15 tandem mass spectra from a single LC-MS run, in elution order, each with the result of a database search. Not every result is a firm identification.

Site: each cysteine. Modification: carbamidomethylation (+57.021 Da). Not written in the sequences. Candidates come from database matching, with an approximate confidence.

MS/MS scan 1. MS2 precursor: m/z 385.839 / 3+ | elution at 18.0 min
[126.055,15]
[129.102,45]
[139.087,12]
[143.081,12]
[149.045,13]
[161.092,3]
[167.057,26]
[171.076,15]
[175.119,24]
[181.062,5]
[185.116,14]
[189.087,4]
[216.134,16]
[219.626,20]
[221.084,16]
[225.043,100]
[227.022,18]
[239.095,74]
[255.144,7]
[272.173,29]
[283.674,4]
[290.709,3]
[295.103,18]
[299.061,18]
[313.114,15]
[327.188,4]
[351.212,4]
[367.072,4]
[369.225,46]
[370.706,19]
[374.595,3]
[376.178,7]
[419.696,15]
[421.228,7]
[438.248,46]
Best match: ESTSSKS(+79.97)PPR
Assignment confidence: 0.99
Peak labels:
- 438.248: y4-H3PO4
- 369.225: y3
- 272.173: y2
- 175.119: y1
- 219.626: y4-H3PO4++
- 370.706: y7-H3PO4++
- 419.696: y7++
- 185.116: y3++
- 421.228: y8-H3PO4++
- 376.178: y6++
- 255.144: y2-NH3
- 189.087: a2
- 283.674: y5-H3PO4++
- 351.212: y3-H2O
- 327.188: y6-H3PO4++

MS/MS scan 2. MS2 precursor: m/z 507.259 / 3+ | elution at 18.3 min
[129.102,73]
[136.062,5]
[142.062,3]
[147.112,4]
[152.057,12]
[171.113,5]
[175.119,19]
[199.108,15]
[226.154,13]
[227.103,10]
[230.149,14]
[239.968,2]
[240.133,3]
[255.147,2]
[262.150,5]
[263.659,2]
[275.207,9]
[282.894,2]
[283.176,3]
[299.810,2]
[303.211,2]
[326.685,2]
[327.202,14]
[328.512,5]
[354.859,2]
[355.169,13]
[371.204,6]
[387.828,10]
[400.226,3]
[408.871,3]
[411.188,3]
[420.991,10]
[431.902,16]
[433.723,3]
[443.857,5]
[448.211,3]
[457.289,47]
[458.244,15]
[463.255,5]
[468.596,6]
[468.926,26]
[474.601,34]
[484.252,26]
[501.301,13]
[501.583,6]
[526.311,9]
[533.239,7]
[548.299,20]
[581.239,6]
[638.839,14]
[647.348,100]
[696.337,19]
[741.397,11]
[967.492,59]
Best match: KPTKPESQS(+79.97)PGKR
Assignment confidence: 0.99
Peak labels:
- 647.348: y12-H3PO4++
- 967.492: y9-H3PO4
- 457.289: y4
- 474.601: p-H3PO4+++
- 484.252: y9-H3PO4++
- 548.299: y10-H3PO4++
- 696.337: y12++
- 175.119: y1
- 199.108: int(PT)
- 230.149: int(TK)
- 327.202: b3
- 226.154: b2
- 741.397: y7-H3PO4
- 227.103: int(PE)
- 526.311: y5-H3PO4
- 533.239: y9++
- 371.204: y7-H3PO4++
- 501.583: p-NH3+++
- 171.113: int(PT-CO)
- 411.188: y7-H2O++
- 283.176: int(PGK)
- 303.211: y2
- 263.659: y5-H3PO4++

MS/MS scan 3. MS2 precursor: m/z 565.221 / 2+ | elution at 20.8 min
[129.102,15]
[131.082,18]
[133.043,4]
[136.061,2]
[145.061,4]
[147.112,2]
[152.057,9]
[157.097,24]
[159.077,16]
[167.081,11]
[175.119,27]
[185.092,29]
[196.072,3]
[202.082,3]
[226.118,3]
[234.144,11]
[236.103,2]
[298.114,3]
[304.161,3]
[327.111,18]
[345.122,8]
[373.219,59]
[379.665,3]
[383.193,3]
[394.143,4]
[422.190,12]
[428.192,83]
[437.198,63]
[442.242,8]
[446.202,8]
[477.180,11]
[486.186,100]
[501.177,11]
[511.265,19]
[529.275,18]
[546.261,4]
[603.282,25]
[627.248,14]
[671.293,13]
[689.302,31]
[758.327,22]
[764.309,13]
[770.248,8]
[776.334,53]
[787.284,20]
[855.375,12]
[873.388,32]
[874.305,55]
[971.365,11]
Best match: ASPSCSS(+79.97)PTR
Assignment confidence: 0.95
Peak labels:
- 486.186: y8++
- 437.198: y8-H3PO4++
- 373.219: y3
- 874.305: y7
- 776.334: y7-H3PO4
- 873.388: y8-H3PO4
- 689.302: y6-H3PO4
- 185.092: int(SP)
- 175.119: y1
- 157.097: int(SP-CO)
- 787.284: y6
- 327.111: int(PSC-H2O)
- 131.082: a2
- 529.275: y5-H3PO4
- 159.077: b2
- 627.248: y5
- 167.081: int(SP-H2O)
- 971.365: y8
- 477.180: y8-H2O++
- 345.122: int(PSC)
- 770.248: y6-NH3
- 442.242: y4-H3PO4
- 394.143: y6++
- 133.043: immonium C(cam)

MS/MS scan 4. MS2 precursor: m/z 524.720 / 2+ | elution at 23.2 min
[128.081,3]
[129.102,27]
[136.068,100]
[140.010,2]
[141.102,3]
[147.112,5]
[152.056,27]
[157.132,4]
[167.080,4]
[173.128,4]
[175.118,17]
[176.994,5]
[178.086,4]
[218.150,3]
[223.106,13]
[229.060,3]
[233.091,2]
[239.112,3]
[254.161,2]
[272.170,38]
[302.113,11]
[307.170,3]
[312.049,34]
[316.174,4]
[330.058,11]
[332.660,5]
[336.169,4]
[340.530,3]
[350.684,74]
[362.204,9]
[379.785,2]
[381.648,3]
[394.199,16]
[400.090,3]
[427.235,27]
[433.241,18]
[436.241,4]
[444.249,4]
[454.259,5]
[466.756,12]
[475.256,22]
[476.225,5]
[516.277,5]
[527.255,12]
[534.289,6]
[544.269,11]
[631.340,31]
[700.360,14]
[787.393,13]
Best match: YSS(+79.97)PTAGSAK
Assignment confidence: 0.98
Peak labels:
- 350.684: y8-H3PO4++
- 631.340: y7
- 129.102: y1-H2O
- 433.241: y5
- 394.199: y9-H3PO4++
- 700.360: y8-H3PO4
- 223.106: a2
- 787.393: y9-H3PO4
- 362.204: y4
- 534.289: y6
- 147.112: y1
- 516.277: y6-H2O
- 316.174: y7++
- 400.090: b3-H2O
- 218.150: y2
- 307.170: y7-H2O++
- 233.091: b2-H2O

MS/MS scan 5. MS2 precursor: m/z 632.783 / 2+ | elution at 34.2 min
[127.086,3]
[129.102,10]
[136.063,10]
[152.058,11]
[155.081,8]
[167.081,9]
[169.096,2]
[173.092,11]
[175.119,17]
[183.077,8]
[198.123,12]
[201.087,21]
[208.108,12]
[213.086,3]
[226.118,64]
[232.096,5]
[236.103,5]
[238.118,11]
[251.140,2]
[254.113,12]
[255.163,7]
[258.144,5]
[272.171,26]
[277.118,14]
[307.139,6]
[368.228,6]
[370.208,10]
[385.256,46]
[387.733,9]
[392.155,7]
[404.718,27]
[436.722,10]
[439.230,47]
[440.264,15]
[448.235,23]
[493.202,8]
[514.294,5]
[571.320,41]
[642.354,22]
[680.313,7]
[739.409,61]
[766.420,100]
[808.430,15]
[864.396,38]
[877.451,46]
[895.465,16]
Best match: EAASS(+79.97)PAGEPLR
Assignment confidence: 0.98
Peak labels:
- 226.118: int(PAG)
- 739.409: y7
- 385.256: y3
- 571.320: y5
- 404.718: y8-H3PO4++
- 448.235: y9-H3PO4++
- 642.354: y6
- 201.087: b2
- 175.119: y1
- 895.465: y9-H3PO4
- 808.430: y8-H3PO4
- 254.113: b3-H2O
- 173.092: a2
- 370.208: y7++
- 183.077: b2-H2O
- 368.228: y3-NH3
- 514.294: y4
- 169.096: int(PA)

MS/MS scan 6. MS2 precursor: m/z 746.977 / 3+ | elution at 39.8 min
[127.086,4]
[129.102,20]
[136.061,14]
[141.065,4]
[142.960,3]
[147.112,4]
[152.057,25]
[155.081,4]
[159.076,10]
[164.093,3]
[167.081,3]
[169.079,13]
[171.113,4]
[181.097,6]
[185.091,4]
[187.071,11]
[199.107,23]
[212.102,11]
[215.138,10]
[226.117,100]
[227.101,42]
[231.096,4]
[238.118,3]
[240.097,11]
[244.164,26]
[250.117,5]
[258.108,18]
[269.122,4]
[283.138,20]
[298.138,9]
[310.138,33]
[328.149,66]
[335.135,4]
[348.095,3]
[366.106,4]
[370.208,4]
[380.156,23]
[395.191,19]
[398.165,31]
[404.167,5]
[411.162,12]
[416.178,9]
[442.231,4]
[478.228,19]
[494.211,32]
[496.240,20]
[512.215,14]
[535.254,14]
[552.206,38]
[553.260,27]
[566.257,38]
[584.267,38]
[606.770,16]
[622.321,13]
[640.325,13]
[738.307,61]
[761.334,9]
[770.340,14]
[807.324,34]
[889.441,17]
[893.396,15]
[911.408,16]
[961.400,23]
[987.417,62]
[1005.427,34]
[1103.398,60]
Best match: EGAASPAPETPQPTS(+79.97)PETS(+79.97)PK
Assignment confidence: 0.98
Peak labels:
- 328.149: int(PET)
- 738.307: y6
- 1103.398: y9
- 566.257: b7-H2O
- 552.206: y9++
- 584.267: b7
- 807.324: y7-H3PO4
- 1005.427: y9-H3PO4
- 310.138: int(PET-H2O)
- 398.165: b5-H2O
- 553.260: int(PETPQ)
- 244.164: y2
- 496.240: int(PAPET)
- 129.102: y1-H2O
- 395.191: int(PAPE)
- 258.108: b3
- 911.408: b10
- 893.396: b10-H2O
- 512.215: y4
- 640.325: y6-H3PO4
- 411.162: y3
- 187.071: b2
- 240.097: b3-H2O
- 159.076: a2
- 298.138: int(APE)
- 416.178: b5
- 404.167: y7-H3PO4++
- 147.112: y1
- 366.106: int(PTS(+79.97))
- 348.095: int(PTS(+79.97)-H2O)

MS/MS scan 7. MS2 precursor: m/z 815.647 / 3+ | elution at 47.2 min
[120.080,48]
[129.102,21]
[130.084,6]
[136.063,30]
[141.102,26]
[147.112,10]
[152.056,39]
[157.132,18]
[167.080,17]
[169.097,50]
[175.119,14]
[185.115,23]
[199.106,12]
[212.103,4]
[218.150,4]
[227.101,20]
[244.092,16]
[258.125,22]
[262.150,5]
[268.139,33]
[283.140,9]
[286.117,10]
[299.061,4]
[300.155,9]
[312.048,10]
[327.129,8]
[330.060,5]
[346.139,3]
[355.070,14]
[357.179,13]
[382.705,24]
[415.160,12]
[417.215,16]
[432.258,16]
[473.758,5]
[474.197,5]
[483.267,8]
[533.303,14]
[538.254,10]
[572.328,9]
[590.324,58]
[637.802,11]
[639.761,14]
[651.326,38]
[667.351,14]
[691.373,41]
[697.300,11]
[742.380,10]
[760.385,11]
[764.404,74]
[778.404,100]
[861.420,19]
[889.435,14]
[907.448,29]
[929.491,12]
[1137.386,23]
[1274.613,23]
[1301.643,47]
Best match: LADMEHS(+79.97)SGESS(+79.97)FESTGTGLSR
Assignment confidence: 0.25
Other possibilities: LADMEHSS(+79.97)GESS(+79.97)FESTGTGLSR (prob. 0.25); LADMEHS(+79.97)SGES(+79.97)SFESTGTGLSR (prob. 0.15); LADMEHSS(+79.97)GES(+79.97)SFESTGTGLSR (prob. 0.15)
Positional isomers that this scan does not fully resolve.
Peak labels, taking the likeliest candidate:
- 778.404: y8
- 590.324: y6
- 120.080: immonium F
- 691.373: y7
- 907.448: y9
- 1137.386: b10
- 157.132: a2
- 432.258: y4
- 175.119: y1
- 533.303: y5
- 889.435: y9-H2O
- 697.300: b6
- 300.155: b3
- 262.150: y2

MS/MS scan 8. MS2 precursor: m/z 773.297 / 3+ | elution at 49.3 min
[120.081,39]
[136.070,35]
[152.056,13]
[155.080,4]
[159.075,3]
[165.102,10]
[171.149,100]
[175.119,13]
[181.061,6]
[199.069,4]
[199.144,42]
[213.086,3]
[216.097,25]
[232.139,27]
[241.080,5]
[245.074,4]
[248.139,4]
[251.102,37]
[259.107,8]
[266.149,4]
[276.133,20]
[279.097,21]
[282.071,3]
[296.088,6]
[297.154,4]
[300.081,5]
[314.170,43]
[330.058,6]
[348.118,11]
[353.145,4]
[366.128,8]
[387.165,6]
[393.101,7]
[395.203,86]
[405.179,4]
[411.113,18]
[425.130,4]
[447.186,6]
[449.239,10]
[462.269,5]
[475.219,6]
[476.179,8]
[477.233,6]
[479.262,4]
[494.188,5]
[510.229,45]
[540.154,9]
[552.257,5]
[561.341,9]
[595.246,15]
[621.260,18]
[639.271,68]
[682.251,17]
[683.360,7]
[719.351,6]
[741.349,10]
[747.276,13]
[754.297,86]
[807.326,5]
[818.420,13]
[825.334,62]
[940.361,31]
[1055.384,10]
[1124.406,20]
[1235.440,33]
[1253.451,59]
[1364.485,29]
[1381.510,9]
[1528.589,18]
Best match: VVDYSQFQES(+79.97)DDADEDYGR
Assignment confidence: 0.99
Peak labels:
- 171.149: a2
- 395.203: y3
- 754.297: y6
- 639.271: y5
- 825.334: y7
- 1253.451: y11-H3PO4
- 510.229: y4
- 314.170: b3
- 199.144: b2
- 120.081: immonium F
- 251.102: int(YS)
- 940.361: y8
- 232.139: y2
- 216.097: int(SQ)
- 279.097: int(DY)
- 1124.406: y10-H3PO4
- 276.133: int(QF)
- 621.260: y5-H2O
- 1528.589: y13-H3PO4
- 175.119: y1
- 348.118: int(DYS-H2O)
- 1055.384: y9
- 449.239: a4
- 1381.510: y12-H3PO4
- 366.128: int(DYS)
- 477.233: b4
- 494.188: int(DYSQ)
- 807.326: y7-H2O
- 248.139: int(QF-CO)
- 245.074: int(DE)

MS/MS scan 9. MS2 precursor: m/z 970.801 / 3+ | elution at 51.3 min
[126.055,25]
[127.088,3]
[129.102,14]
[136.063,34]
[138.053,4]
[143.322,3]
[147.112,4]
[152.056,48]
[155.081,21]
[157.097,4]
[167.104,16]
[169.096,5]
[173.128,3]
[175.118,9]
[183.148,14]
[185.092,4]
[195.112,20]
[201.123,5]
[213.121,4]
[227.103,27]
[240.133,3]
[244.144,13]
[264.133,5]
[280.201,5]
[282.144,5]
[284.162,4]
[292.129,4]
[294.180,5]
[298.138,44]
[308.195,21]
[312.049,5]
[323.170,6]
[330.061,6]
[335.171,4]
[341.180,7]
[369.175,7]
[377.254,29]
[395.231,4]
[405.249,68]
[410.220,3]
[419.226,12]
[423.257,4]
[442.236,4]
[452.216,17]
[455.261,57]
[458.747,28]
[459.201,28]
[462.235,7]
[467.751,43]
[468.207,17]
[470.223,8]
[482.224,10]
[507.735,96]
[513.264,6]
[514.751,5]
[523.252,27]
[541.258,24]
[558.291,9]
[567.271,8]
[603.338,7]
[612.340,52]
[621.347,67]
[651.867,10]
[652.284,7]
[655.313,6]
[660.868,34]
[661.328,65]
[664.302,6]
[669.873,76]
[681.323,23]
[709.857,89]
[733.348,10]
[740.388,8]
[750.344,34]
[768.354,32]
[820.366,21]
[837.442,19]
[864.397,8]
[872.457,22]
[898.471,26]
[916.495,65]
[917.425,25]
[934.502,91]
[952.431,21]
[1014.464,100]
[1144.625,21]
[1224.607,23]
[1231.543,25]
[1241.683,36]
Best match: ATAPEAPS(+79.97)PPSADVNSPPPLPPPTSPGGPK
Assignment confidence: 0.50
Other possibilities: ATAPEAPSPPSADVNS(+79.97)PPPLPPPTSPGGPK (prob. 0.15); ATAPEAPSPPS(+79.97)ADVNSPPPLPPPTSPGGPK (prob. 0.10); ATAPEAPSPPSADVNSPPPLPPPTS(+79.97)PGGPK (prob. 0.10)
Positional isomers that this scan does not fully resolve.
Peak labels, taking the likeliest candidate:
- 934.502: y10
- 669.873: y14++
- 405.249: int(PPPL)
- 621.347: y13++
- 916.495: y10-H2O
- 455.261: y5
- 612.340: y13-H2O++
- 298.138: int(APE)
- 467.751: y10++
- 1241.683: y13
- 660.868: y14-H2O++
- 458.747: y10-H2O++
- 523.252: b6-H2O
- 541.258: b6
- 308.195: int(PPL)
- 1144.625: y12
- 155.081: b2-H2O
- 837.442: y9
- 468.207: int(PPSAD)
- 452.216: b5-H2O
- 129.102: y1-H2O
- 419.226: y9++
- 740.388: y8
- 470.223: b5
- 567.271: int(PPSADV)
- 341.180: b4
- 369.175: int(APEA)
- 513.264: a6
- 323.170: b4-H2O
- 282.144: int(PPS)
- 264.133: int(PPS-H2O)
- 147.112: y1
- 284.162: y3-NH3
- 410.220: y9-H2O++

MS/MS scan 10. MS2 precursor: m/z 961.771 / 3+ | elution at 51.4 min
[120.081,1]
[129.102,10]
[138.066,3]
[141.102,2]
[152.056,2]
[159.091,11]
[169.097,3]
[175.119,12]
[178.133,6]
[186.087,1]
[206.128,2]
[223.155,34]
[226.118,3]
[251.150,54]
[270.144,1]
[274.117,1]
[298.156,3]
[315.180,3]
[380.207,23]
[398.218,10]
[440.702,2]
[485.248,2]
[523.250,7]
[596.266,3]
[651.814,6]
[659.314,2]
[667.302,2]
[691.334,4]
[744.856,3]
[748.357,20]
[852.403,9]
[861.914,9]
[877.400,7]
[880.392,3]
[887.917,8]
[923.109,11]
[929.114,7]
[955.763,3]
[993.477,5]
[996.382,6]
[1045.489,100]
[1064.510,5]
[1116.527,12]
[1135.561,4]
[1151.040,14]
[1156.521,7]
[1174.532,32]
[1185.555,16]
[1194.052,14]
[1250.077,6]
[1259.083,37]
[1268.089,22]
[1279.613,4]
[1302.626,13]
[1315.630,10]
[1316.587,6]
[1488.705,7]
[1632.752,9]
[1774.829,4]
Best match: HLFSS(+79.97)TENLAAGSWKEPAEGGGLSSDR
Assignment confidence: 0.95
Peak labels:
- 1045.489: y11
- 251.150: b2
- 223.155: a2
- 1174.532: y12
- 380.207: b3-H2O
- 1268.089: y25-H3PO4++
- 748.357: y8
- 1151.040: y23-H3PO4++
- 1302.626: y13
- 1116.527: y22++
- 175.119: y1
- 159.091: immonium W
- 398.218: b3
- 852.403: y17++
- 1632.752: y16
- 887.917: y18++
- 877.400: y9
- 523.250: y11++
- 1488.705: y14
- 929.114: p-H3PO4+++
- 1156.521: y12-H2O
- 651.814: y13++
- 996.382: b8
- 1774.829: y18
- 691.334: y7
- 315.180: int(WK)
- 744.856: y14++
- 955.763: p-H2O+++
- 169.097: int(PA)
- 485.248: b4
- 141.102: int(PA-CO)
- 120.081: immonium F
- 274.117: int(SW)

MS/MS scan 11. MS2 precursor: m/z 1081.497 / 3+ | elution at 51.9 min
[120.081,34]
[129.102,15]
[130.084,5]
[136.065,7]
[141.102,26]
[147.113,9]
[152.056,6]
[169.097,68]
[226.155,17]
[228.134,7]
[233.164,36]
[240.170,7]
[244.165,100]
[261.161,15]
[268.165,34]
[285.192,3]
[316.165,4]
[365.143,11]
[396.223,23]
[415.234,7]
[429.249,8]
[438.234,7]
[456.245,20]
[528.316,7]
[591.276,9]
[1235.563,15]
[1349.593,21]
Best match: FLPAVQSSSFASSTHCQTLQNNITS(+79.97)PDPK
Assignment confidence: 0.45
Other possibilities: FLPAVQSSSFASSTHCQTLQNNIT(+79.97)SPDPK (prob. 0.05); none of these (prob. 0.50)
Positional isomers that this scan does not fully resolve.
Peak labels, taking the likeliest candidate:
- 244.165: y2
- 169.097: int(PA)
- 233.164: a2
- 120.081: immonium F
- 268.165: int(PAV)
- 141.102: int(PA-CO)
- 396.223: int(PAVQ)
- 456.245: y4
- 226.155: y2-H2O
- 129.102: y1-H2O
- 261.161: b2
- 147.113: y1
- 429.249: b4
- 438.234: y4-H2O
- 228.134: int(VQ)
- 528.316: b5
- 130.084: y1-NH3

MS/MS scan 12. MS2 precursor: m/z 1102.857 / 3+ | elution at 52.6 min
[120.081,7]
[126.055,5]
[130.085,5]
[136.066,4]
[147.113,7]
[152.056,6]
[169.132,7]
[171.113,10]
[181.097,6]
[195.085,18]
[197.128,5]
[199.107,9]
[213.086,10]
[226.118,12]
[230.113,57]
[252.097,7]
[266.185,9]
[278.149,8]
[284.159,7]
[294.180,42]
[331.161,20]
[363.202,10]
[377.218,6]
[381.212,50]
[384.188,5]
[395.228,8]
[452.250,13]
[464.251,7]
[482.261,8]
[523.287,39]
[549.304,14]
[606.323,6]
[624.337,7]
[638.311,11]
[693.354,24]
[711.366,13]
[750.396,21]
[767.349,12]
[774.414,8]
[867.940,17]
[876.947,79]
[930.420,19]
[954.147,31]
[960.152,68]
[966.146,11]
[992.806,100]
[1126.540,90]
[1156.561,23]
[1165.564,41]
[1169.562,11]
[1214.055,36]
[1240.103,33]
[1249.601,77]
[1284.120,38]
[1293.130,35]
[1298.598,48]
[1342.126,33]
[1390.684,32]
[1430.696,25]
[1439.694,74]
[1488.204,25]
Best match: TQTPPVSPAPQPTEERLPSS(+79.97)PVYEDAASFK
Assignment confidence: 0.65
Other possibilities: TQTPPVSPAPQPTEERLPS(+79.97)SPVYEDAASFK (prob. 0.15); TQTPPVSPAPQPT(+79.97)EERLPSSPVYEDAASFK (prob. 0.10)
Positional isomers that this scan does not fully resolve.
Peak labels, taking the likeliest candidate:
- 992.806: y27+++
- 1126.540: y10
- 1249.601: y23-H3PO4++
- 230.113: b2
- 381.212: y3
- 1298.598: y23++
- 294.180: y2
- 1165.564: y21-H3PO4++
- 523.287: y5
- 1293.130: y24-H3PO4++
- 1342.126: y24++
- 693.354: b7-H2O
- 331.161: b3
- 930.420: y8
- 549.304: int(PPVSPA)
- 452.250: y4
- 711.366: b7
- 226.118: int(PQ)
- 767.349: y7
- 638.311: y6
- 213.086: b2-NH3
- 171.113: int(TP-CO)
- 363.202: y3-H2O
- 199.107: int(TP)
- 395.228: int(TPPV)
- 147.113: y1
- 284.159: int(PVS)
- 120.081: immonium F
- 169.132: int(PV-CO)
- 624.337: b6
- 606.323: b6-H2O
- 181.097: int(TP-H2O)
- 130.085: y1-NH3
- 197.128: int(PV)

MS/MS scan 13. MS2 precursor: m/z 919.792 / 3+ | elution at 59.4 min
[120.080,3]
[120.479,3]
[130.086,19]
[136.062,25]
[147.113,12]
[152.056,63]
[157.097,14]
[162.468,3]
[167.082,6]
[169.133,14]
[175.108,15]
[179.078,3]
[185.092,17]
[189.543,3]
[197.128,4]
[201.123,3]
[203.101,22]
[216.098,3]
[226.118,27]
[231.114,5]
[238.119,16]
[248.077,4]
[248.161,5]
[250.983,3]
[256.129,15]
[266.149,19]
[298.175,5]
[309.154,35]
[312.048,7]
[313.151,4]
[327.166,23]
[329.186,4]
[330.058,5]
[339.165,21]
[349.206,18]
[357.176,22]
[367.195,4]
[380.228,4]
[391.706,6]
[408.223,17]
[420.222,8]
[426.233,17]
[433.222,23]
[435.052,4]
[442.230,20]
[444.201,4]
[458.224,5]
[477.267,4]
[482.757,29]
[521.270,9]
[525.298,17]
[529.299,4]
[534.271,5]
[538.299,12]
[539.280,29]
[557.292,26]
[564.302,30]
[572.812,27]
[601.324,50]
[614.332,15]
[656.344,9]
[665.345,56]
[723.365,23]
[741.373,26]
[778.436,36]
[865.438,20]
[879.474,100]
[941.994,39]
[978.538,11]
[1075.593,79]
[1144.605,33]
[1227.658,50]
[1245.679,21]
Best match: TTPSATSLPQTVVMTS(+79.97)PVTLTSQTTK
Assignment confidence: 0.90
Peak labels:
- 879.474: y8
- 1075.593: y10
- 665.345: y6
- 778.436: y7
- 309.154: int(PQT-H2O)
- 1144.605: y11-H3PO4
- 564.302: y5
- 572.812: y11-H3PO4++
- 226.118: int(PQ)
- 557.292: int(PSATSL)
- 741.373: b8-H2O
- 327.166: int(PQT)
- 203.101: b2
- 357.176: int(TPSA)
- 1245.679: y12-H3PO4
- 130.086: y1-NH3
- 349.206: y3
- 426.233: int(SLPQ)
- 185.092: b2-H2O
- 525.298: int(PQTVV)
- 238.119: int(PSA-H2O)
- 256.129: int(PSA)
- 175.108: y3++
- 169.133: int(PV-CO)
- 147.113: y1
- 538.299: y10++
- 978.538: y9
- 656.344: int(PQTVVM)
- 231.114: int(VM)
- 248.161: y2
- 298.175: int(SLP)
- 458.224: b5
- 529.299: y10-H2O++
- 197.128: int(PV)
- 477.267: y4
- 216.098: int(SQ)
- 201.123: int(SL)

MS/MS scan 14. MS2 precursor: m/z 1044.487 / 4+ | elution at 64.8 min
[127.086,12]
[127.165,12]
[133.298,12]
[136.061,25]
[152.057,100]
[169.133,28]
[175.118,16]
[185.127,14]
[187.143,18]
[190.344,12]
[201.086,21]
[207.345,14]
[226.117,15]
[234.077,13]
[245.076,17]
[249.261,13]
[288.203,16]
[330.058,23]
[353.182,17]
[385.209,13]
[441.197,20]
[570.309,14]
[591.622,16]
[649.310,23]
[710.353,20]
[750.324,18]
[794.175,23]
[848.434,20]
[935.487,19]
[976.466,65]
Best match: unidentified

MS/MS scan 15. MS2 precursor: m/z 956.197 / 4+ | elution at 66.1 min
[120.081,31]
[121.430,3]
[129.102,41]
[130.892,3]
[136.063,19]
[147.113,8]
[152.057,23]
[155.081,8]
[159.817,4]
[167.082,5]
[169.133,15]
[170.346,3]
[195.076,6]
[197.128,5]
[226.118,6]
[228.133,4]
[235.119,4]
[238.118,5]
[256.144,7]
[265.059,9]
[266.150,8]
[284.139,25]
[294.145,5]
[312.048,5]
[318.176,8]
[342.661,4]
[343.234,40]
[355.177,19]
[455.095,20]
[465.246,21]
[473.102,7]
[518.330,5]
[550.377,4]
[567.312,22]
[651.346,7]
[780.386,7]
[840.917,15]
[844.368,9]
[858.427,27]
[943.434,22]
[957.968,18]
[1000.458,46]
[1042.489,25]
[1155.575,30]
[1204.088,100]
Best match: TPTHEMFVGFT(+79.97)PSPVAQPHPSAGLNVDFESVFGNK
Assignment confidence: 0.55
Other possibilities: TPTHEMFVGFTPS(+79.97)PVAQPHPSAGLNVDFESVFGNK (prob. 0.35)
Positional isomers that this scan does not fully resolve.
Peak labels, taking the likeliest candidate:
- 1000.458: b9
- 129.102: y1-H2O
- 120.081: immonium F
- 1155.575: y22++
- 1042.489: y9
- 943.434: b8
- 465.246: y4
- 957.968: y18++
- 840.917: y16++
- 844.368: b7
- 147.113: y1
- 318.176: y3
- 780.386: y7
- 651.346: y6

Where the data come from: Taxon: Homo sapiens. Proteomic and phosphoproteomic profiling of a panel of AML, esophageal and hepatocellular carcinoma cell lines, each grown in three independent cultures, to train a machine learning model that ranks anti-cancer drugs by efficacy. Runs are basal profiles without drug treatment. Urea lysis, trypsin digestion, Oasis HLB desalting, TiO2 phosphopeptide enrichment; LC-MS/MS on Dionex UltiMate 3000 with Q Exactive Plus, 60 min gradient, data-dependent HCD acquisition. Sample details: material: cancer cell line. The protease here was trypsin. Instrument: Q Exactive Plus.